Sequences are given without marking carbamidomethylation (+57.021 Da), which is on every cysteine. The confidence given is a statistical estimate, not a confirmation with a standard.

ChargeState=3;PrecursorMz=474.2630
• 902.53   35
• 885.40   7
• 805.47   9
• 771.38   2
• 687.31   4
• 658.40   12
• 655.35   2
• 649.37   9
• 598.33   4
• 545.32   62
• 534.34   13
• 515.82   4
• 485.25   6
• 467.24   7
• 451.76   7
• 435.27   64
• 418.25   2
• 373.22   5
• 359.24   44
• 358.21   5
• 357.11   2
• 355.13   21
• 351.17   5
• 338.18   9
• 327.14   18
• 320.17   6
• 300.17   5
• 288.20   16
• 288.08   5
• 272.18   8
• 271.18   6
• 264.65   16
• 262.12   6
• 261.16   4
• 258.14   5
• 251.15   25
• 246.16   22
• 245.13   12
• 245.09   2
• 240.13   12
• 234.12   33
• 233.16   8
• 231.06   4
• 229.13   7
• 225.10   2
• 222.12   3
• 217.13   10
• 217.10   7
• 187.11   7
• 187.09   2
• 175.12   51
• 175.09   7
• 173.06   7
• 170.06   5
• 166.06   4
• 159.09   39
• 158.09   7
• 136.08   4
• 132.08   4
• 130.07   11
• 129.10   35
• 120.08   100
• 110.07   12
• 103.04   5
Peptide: NFEKPFLWLAR
Estimated probability: 99%
Modifications: none
Elemental formula: C70H101N17O15
Error: +0.6 ppm
Intensity explained: 60%
Bond coverage: 9 of 10
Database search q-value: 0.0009
From protein: GTP-binding nuclear protein Ran (RAN, P62826)
Location: 156-166
Species: Homo sapiens
Neutral mass: 1419.767 Da
Specificity: one end was not made by the enzyme
Stretches of unproven order: N1-F2
Matched peaks:
• 902.53   35 y7
• 885.40   7 unknown
• 805.47   9 y6
• 771.38   2 unknown
• 687.31   4 unknown
• 658.40   12 y5
• 655.35   2 unknown
• 649.37   9 unknown
• 598.33   4 unknown
• 545.32   62 y4
• 534.34   13 unknown
• 515.82   4 y8²⁺
• 485.25   6 unknown
• 467.24   7 unknown
• 451.76   7 y7²⁺
• 435.27   64 unknown
• 418.25   2 unknown
• 373.22   5 int(KPF)
• 359.24   44 y3
• 358.21   5 int(PFL)
• 357.11   2 unknown
• 355.13   21 unknown
• 351.17   5 unknown
• 338.18   9 unknown
• 327.14   18 unknown
• 320.17   6 unknown
• 300.17   5 int(LW)
• 288.20   16 unknown
• 288.08   5 unknown
• 272.18   8 int(LW-CO)
• 271.18   6 unknown
• 264.65   16 y4-NH3²⁺
• 262.12   6 b2
• 261.16   4 int(FL)
• 258.14   5 int(EK)
• 251.15   25 unknown
• 246.16   22 y2
• 245.13   12 int(PF)
• 245.09   2 b2-NH3
• 240.13   12 int(EK-H2O)
• 234.12   33 a2
• 233.16   8 int(FL-CO)
• 231.06   4 unknown
• 229.13   7 y2-NH3
• 225.10   2 unknown
• 222.12   3 unknown
• 217.13   10 int(PF-CO)
• 217.10   7 unknown
• 187.11   7 unknown
• 187.09   2 unknown
• 175.12   51 y1
• 175.09   7 unknown
• 173.06   7 unknown
• 170.06   5 unknown
• 166.06   4 unknown
• 159.09   39 immonium W
• 158.09   7 y1-NH3
• 136.08   4 unknown
• 132.08   4 unknown
• 130.07   11 unknown
• 129.10   35 unknown
• 120.08   100 immonium F
• 110.07   12 unknown
• 103.04   5 unknown

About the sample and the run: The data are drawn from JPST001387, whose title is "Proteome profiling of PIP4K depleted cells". The analysed material came from Homo sapiens. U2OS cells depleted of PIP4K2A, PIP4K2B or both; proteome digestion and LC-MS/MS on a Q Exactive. Sample conditions: strain: U2OS; material: cells. Protein cleavage by trypsin. Acquisition instrument: Q Exactive.